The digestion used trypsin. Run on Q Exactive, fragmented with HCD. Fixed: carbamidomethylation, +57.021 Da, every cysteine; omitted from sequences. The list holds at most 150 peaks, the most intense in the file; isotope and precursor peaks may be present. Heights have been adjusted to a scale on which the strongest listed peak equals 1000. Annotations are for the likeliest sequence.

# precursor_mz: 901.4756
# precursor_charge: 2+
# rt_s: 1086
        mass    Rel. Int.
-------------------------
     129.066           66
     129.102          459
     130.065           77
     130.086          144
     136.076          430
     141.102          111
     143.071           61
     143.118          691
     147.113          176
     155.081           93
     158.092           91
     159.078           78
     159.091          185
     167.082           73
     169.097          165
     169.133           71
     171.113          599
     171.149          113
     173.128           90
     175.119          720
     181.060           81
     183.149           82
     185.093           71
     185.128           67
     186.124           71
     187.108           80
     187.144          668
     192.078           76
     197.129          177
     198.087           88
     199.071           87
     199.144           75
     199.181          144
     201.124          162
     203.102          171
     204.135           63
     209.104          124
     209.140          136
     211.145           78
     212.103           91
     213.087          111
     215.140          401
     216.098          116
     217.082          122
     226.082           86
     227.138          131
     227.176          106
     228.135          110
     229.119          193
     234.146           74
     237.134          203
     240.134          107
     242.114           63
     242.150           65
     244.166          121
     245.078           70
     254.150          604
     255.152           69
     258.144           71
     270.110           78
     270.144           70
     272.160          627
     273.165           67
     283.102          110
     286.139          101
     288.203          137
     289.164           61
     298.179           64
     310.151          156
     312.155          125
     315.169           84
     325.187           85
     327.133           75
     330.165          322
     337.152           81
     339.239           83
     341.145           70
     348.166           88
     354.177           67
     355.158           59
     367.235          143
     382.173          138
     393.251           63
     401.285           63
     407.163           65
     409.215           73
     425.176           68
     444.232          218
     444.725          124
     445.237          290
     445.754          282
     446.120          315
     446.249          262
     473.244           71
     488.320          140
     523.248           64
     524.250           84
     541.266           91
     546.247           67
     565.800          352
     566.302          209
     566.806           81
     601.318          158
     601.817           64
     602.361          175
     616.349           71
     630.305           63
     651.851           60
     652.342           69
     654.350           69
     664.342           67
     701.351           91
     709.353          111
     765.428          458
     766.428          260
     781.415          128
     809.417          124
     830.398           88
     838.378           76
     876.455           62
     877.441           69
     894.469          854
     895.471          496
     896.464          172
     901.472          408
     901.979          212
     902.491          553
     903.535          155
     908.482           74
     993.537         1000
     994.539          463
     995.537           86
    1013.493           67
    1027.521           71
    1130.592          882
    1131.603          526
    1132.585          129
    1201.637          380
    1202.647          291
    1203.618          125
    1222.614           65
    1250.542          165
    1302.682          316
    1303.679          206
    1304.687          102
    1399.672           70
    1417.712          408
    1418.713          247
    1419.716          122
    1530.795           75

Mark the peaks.
y1 +R 175.119 | y2 +I 288.203 | y3 +L 401.285 | y4 +S 488.320 | y5 +N 602.361 | y6 +Y 765.428 | y7 +E 894.469 | y8 +V 993.537 | y9 +H 1130.592 | y9++ 565.800 | y10 +A 1201.637 | y11 +T 1302.682 | y11++ 651.851 | y12 +N(deam) 1417.712 | y12++ 709.353 | y13 +I 1530.795 | b2 +GI 171.113 | b3 +T 272.160 | b6 +IN(deam)T 601.318 | b8 +AH 809.417 | b9 +V 908.482 | y1-NH3 158.092 | y7-H2O 876.455 | y7-NH3 877.441 | b3-H2O 254.150 | b4-H2O 367.235 | b7-H2O 654.350 | a2 143.118 | a3 244.166 | a8 781.415 | precursor++ 901.472 | int. SL-CO 173.128 | int. IT-CO 187.144 | int. IT-H2O 197.129 | int. N(deam)T-H2O 199.071 | int. LI-CO 199.181 | int. SL 201.124 | int. AH 209.104 | int. HV-CO 209.140 | int. IT 215.140 | int. N(deam)T 217.082 | int. LI 227.176 | int. IN(deam) 229.119 | int. HV 237.134 | int. TAH 310.151 | int. TIN(deam)-H2O 312.155 | int. NSL 315.169 | int. TIN(deam) 330.165 | int. N(deam)TAH 425.176 | Imm-Y 136.076 | b3-H2O 13C 255.152 | b3 13C 273.165 | y9++ 13C 566.302 | y9++ 13C2 566.806 | y6 13C 766.428 | y7 13C 895.471 | precursor++ 13C 901.979 | y8 13C 994.539 | y8 13C2 995.537 | y9 13C 1131.603 | y10 13C 1202.647 | y11 13C 1303.679 | y11 13C2 1304.687 | y12 13C 1418.713 | y12 13C2 1419.716

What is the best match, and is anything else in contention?
GITIN(deam)TAHVEYNSLIR (99%)

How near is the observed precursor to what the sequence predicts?
The theoretical m/z is 901.4758, which gives an error of -0.2 ppm.

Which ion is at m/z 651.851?
The identity of the m/z 651.851 peak is y11++: the last 11 residues (TAHVEYNSLIR), charge 2+.